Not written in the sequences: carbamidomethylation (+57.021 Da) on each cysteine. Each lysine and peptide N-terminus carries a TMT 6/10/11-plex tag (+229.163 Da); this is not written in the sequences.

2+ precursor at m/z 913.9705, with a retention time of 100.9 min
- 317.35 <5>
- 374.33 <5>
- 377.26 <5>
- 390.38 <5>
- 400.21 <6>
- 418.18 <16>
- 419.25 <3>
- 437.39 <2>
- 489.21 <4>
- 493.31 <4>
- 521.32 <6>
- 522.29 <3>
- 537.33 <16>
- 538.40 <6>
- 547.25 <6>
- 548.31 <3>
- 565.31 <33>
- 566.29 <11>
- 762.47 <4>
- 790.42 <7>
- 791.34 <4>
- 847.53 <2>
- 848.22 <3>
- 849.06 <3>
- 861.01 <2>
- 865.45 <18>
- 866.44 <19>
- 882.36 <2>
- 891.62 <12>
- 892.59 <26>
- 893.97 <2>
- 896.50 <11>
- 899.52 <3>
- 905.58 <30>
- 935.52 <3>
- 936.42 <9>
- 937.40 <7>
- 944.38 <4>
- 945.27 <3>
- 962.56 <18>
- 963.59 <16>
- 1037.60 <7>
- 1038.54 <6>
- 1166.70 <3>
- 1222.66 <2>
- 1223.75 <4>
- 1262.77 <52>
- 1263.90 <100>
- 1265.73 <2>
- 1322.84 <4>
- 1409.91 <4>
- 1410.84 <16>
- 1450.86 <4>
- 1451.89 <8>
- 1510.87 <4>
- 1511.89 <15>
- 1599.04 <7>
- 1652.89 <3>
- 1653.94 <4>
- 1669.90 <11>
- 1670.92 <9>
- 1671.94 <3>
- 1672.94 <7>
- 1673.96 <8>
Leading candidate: STFPQTAPYVEMAR [0.99]
Formula: C79[13C]4H128N19[15N]O24S
Calculated monoisotopic mass: 1825.9236 Da
Precursor mass error: +1.6 ppm
Explained intensity: 41%
Bonds covered: 9 of 13
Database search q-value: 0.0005
Assigned peaks: b1 at 317.35, y3 at 377.26, a2 at 390.38, b2-H2O at 400.21, b2 at 418.18, b2 M+1 at 419.25, y4-NH3 at 489.21, a3 at 537.33, b3-H2O at 547.25, b3 at 565.31, b3 M+1 at 566.29, a5 at 762.47, b5 at 790.42, b5 M+1 at 791.34, y7-H2O at 847.53, y7 at 865.45, b6 at 891.62, y8 at 936.42, b7 at 962.56, y9 at 1037.60, b9 at 1222.66, y11 at 1262.77, b11 at 1450.86, y13 at 1510.87, b13 at 1652.89, b13 M+1 at 1653.94

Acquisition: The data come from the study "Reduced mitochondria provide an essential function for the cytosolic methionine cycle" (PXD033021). Organism(s): Paratrimastix pyriformis. Conditions of this sample: material: cells; tmt channels: differential centrifugation subcellular fractions (LOPIT). Digestion was done with trypsin. The measurements used Orbitrap Fusion as the mass spectrometer and CID for fragmentation. Fragment masses are of low resolution, good to about 0.5 m/z.